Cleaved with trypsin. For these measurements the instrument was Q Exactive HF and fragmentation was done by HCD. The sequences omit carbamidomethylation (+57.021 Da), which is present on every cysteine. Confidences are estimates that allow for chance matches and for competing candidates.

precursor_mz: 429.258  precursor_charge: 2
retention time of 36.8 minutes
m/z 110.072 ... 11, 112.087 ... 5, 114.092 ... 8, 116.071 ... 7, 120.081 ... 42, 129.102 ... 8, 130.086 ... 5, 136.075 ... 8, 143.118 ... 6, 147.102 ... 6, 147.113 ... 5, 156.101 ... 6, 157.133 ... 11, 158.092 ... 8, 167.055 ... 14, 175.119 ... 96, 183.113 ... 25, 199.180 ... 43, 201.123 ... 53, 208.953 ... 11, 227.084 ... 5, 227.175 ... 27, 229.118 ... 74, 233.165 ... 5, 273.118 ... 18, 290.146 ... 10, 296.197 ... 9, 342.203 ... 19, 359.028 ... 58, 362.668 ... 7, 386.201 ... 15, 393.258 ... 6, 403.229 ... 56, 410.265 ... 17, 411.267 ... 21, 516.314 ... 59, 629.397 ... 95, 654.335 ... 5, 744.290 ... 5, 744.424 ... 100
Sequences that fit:
- IDLILDR	0.70
- IDLLLDR	0.30
Leucine and isoleucine cannot be told apart here.
Neutral mass: 856.501 Da
Peak labels under the best match: y6 744.424; y1 175.119; y5 629.397; b2 229.118; y4 516.314; y3 403.229; a2 201.123; int. LI-CO 199.180; int. LI 227.175; b3 342.203; y2-NH3 273.118; y3-NH3 386.201; y2 290.146; y1-NH3 158.092; R-NH3 immonium 112.087